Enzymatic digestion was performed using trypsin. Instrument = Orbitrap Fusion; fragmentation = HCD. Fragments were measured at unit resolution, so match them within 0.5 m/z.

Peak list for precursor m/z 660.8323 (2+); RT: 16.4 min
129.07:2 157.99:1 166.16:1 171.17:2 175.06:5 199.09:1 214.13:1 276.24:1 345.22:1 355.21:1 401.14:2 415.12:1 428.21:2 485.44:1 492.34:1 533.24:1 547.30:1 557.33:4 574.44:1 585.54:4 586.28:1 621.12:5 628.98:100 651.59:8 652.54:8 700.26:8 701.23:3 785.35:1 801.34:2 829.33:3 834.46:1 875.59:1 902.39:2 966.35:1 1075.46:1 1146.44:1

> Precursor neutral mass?
Subtract 1.00728 from the m/z and multiply the result by 2: 1319.650 Da.

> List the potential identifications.
- VVRTEDEM(ox)GLR: 0.99

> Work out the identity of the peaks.
m/z 171.17: a2
m/z 175.06: y1
m/z 557.33: a5
m/z 621.12: y5
m/z 651.59: parent-H2O²⁺
m/z 652.54: parent-NH3²⁺
m/z 700.26: b6
m/z 701.23: b6 13C
m/z 829.33: b7
m/z 1146.44: b10

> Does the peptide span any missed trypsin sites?
1, C-terminal to R3.

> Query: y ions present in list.
y1 and y5.

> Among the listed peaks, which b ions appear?
b6, b7 and b10.

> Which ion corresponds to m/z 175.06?
The peak at m/z 175.06 is y1: the last residue (R), charge 1+.